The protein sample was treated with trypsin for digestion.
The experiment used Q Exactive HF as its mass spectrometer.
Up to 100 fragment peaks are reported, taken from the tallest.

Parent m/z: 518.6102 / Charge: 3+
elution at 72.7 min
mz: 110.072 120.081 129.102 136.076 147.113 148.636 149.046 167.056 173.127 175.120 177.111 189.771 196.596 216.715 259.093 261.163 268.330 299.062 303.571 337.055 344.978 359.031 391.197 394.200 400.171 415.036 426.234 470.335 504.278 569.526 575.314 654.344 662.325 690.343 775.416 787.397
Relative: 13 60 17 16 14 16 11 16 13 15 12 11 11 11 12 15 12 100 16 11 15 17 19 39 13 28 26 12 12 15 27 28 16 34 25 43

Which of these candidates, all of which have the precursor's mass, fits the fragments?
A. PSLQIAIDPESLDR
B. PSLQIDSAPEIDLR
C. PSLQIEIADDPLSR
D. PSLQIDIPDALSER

Candidate D, PSLQIDIPDALSER.

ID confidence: secure, 99%
Peaks accounted for:
175.12 y1+ +R
391.20 y3+ +SE
504.28 y4+ +L
575.31 y5+ +A
690.34 y6+ +D
787.40 y7+ +P
394.20 y7++
426.23 b4+
654.34 b6+ +ID